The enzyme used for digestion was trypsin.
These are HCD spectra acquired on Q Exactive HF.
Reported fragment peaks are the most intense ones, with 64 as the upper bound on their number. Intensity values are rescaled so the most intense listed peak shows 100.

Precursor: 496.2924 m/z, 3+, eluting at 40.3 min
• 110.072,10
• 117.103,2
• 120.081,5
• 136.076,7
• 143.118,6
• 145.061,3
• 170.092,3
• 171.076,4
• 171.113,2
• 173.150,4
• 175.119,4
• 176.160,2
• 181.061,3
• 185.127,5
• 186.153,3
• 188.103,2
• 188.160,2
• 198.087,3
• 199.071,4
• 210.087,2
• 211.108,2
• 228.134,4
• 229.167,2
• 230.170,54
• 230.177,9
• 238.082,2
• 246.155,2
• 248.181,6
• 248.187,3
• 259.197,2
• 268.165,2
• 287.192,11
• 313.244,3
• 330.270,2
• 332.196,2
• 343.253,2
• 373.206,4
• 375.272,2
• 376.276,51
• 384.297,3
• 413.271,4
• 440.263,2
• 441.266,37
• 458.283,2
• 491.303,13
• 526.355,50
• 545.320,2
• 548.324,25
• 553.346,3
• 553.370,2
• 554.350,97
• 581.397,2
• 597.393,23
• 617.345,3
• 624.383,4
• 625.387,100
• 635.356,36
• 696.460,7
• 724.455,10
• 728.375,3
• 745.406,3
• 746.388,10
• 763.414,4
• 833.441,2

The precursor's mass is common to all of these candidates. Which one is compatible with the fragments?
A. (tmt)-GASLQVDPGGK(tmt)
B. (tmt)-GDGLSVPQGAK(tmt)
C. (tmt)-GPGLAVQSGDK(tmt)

It is C, (tmt)-GPGLAVQSGDK(tmt).

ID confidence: very high, 99%
Interpreted peaks:
625.387  b5
554.350  b4
230.170  cleaved tag
376.276  y1
526.355  a4
441.266  b3
635.356  y4
548.324  y3
597.393  a5
491.303  y2
287.192  b1
746.388  y5-NH3
724.455  b6
696.460  a6
143.118  internal-GL-CO
185.127  internal-LA
373.206  y5-H2O^2
413.271  a3
763.414  y5
228.134  internal-VQ
745.406  y5-H2O
617.345  y4-H2O
145.061  internal-SG
171.113  internal-GL
268.165  internal-PGL
246.155  y2^2
259.197  a1